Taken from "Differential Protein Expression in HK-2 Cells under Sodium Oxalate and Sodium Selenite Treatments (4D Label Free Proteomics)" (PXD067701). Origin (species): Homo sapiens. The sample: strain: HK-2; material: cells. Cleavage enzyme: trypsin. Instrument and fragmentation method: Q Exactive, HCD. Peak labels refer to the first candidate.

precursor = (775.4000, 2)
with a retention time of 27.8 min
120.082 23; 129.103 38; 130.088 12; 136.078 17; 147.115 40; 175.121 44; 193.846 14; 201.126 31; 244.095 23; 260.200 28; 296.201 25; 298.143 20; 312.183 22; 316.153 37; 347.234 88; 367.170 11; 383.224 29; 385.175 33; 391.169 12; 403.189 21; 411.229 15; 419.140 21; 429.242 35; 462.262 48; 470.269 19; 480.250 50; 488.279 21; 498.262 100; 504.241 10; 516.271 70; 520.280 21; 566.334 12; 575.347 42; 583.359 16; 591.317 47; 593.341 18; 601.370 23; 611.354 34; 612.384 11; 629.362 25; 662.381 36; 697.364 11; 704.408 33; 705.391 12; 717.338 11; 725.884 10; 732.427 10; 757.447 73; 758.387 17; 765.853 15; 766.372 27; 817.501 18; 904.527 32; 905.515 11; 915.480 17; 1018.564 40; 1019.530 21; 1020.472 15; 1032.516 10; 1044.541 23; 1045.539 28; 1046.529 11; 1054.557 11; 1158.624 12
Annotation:
| m/z | ion |
|---|---|
| 175.121 | y(1) |
| 312.183 | y(2) |
| 383.224 | y(3) |
| 520.280 | y(4) |
| 591.317 | y(5) |
| 704.408 | y(6) |
| 817.501 | y(7) |
| 904.527 | y(8) |
| 1018.564 | y(9) |
| 566.334 | y(10)^2+ |
| 419.140 | b(4) |
Interpretation: STDDLNSLIAHAHR (firm, 99%)
Theoretical neutral mass: 1548.7645 Da
Backbone bonds with an ion: 10 of 13
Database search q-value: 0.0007
Source protein: MICOS complex subunit MIC60 (IMMT, Q16891)
Location: 397-410
Organism: Homo sapiens
Observed mass: 1548.785 Da
Specificity: one end was not made by the enzyme
Order taken from the database: S1-D4